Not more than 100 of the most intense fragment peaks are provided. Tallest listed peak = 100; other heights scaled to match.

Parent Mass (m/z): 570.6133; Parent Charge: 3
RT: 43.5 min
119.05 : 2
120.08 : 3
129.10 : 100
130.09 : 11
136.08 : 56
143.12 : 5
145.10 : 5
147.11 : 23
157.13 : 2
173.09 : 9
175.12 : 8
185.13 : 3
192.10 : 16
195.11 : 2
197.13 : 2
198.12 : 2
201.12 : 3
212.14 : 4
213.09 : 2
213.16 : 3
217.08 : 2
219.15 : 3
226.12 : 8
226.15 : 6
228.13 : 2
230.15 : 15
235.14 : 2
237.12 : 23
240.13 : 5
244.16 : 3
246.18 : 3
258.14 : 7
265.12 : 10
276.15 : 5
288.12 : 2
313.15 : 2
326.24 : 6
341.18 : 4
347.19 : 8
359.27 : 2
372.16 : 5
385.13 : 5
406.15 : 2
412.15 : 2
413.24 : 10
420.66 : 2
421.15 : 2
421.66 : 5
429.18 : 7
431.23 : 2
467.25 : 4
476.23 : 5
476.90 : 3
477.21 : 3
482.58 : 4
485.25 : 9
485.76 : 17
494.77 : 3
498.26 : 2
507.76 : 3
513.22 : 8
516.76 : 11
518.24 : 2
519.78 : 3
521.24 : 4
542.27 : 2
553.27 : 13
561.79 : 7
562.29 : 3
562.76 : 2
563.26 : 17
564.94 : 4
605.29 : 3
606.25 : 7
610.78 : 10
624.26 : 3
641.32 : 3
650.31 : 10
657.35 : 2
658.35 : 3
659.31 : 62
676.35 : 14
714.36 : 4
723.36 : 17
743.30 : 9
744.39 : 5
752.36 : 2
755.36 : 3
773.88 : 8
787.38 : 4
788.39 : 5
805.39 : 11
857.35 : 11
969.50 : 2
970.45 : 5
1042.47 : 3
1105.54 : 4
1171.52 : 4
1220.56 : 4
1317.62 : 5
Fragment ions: 129.10 -> y1-H2O, 659.31 -> y12^2, 136.08 -> immonium Y, 147.11 -> y1, 237.12 -> a2, 723.36 -> y13^2, 563.26 -> y5, 230.15 -> TK internal, 676.35 -> y6, 553.27 -> y10^2, 805.39 -> y7, 130.09 -> y1-NH3, 610.78 -> y11^2, 265.12 -> b2, 650.31 -> y12-H2O^2, 347.19 -> y3, 773.88 -> y14^2, 258.14 -> y2-H2O, 226.15 -> KP internal, 385.13 -> PN(+0.98)GD internal, 276.15 -> y2, 476.23 -> y4, 1317.62 -> y12, 212.14 -> TK-H2O internal, 1220.56 -> y11, 482.58 -> y13^3, 341.18 -> KPN(+0.98) internal, 1105.54 -> y10, 787.38 -> y7-H2O, 714.36 -> y13-H2O^2, 467.25 -> y8^2, 605.29 -> b5, 201.12 -> LS internal, 213.09 -> PN(+0.98) internal, 288.12 -> SEA internal, 217.08 -> SE internal
Likeliest peptide: YTKPN(+0.98)GDKELSEAEK
Match probability: 0.99
Modified residues: deamidation on N5; Share of listed intensity explained: 63%; Backbone bonds with an ion: 13 of 14; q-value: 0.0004; Precursor neutral mass: 1708.818 Da

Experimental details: Species listed for the study: Homo sapiens and Mus musculus. Enzymatic digestion was performed using trypsin. Data were collected on Q Exactive.